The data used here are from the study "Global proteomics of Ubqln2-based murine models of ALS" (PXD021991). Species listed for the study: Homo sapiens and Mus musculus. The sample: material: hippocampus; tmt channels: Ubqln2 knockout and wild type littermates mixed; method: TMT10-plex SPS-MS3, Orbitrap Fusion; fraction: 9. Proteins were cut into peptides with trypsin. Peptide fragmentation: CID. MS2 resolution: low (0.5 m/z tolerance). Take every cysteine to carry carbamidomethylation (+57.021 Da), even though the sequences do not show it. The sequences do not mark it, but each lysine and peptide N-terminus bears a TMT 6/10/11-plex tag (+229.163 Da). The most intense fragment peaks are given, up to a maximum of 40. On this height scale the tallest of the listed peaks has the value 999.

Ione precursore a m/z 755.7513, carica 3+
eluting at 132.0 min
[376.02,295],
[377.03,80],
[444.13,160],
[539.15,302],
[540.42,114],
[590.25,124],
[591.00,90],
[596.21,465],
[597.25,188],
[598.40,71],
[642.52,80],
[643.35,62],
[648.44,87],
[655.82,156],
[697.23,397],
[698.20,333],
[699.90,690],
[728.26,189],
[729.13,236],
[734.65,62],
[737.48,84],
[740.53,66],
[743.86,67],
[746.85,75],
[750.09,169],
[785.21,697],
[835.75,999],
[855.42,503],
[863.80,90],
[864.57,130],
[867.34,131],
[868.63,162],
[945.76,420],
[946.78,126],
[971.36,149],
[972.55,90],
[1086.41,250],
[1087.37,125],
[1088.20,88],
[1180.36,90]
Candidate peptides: {"TLPTLSEDPSGAGITGYK": "confident"}
Molecular formula: C95[13C]8H167N21[15N]2O33; Theoretical neutral mass: 2264.2306 Da; Precursor mass error: +0.7 ppm; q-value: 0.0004; From protein: Transient receptor potential cation channel subfamily V member 2 (Trpv2, Q9WTR1); Position in protein: 713-730; Measured neutral mass: 2264.232 Da; Order not shown by the fragments: T1-L2, P3-E7, P9-A12
Peak annotations:
[376.02,295] [y1],
[377.03,80] [y1+i],
[444.13,160] [b2],
[539.15,302] [y2],
[540.42,114] [unknown],
[590.25,124] [y10^2],
[591.00,90] [unknown],
[596.21,465] [y3],
[597.25,188] [y3+i],
[598.40,71] [unknown],
[642.52,80] [unknown],
[643.35,62] [unknown],
[648.44,87] [unknown],
[655.82,156] [unknown],
[697.23,397] [y4],
[698.20,333] [unknown],
[699.90,690] [b12^2],
[728.26,189] [b13^2],
[729.13,236] [unknown],
[734.65,62] [unknown],
[737.48,84] [unknown],
[740.53,66] [unknown],
[743.86,67] [unknown],
[746.85,75] [y13-H2O^2],
[750.09,169] [unknown],
[785.21,697] [b14^2],
[835.75,999] [b15^2],
[855.42,503] [unknown],
[863.80,90] [b16^2],
[864.57,130] [unknown],
[867.34,131] [y6],
[868.63,162] [unknown],
[945.76,420] [b17^2],
[946.78,126] [unknown],
[971.36,149] [b7],
[972.55,90] [b7+i],
[1086.41,250] [b8],
[1087.37,125] [b8+i],
[1088.20,88] [unknown],
[1180.36,90] [unknown]